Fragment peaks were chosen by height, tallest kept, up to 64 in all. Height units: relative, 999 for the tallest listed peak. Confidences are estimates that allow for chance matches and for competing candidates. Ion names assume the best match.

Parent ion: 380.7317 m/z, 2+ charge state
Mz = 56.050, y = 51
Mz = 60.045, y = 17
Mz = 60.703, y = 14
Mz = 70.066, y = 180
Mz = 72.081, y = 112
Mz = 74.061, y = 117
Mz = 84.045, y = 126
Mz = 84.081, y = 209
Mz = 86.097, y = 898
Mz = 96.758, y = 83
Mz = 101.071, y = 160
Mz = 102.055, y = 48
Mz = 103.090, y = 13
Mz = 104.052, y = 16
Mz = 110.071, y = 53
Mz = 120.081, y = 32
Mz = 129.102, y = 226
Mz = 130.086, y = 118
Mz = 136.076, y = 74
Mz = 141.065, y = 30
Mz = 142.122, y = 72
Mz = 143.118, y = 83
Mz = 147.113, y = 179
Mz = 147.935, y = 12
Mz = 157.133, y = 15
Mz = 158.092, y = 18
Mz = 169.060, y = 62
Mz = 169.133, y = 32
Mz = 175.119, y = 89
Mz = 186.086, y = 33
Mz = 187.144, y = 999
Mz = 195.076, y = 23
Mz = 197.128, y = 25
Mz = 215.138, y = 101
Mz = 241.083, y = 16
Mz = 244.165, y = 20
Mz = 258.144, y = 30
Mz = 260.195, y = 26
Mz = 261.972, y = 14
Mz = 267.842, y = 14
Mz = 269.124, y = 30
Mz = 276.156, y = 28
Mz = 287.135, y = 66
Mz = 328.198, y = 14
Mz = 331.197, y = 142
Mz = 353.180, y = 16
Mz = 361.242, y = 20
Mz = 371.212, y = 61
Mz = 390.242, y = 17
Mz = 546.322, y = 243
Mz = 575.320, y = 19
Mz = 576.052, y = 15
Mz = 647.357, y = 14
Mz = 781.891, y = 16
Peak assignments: 147.11 y1 +K; 260.20 y2 +L; 361.24 y3 +T; 546.32 y5 +AN; 215.14 b2 +TI; 129.10 y1-H2O; 130.09 y1-NH3; 197.13 b2-H2O; 74.06 a1; 187.14 a2; 158.09 internal AN-CO; 186.09 internal AN; 269.12 internal ANT-H2O; 287.14 internal ANT; 84.08 imm(K-NH3); 86.10 imm(L/I)
Suggested sequence: TIANTLK [0.80]; alternatively other [0.20]
Measured neutral mass: 759.449 Da

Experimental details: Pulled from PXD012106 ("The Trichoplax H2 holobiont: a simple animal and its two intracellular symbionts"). Taxonomy: Trichoplax sp. H2. Conditions of this sample: material: whole animals. The protein sample was treated with trypsin for digestion. Measured on Q Exactive (HCD).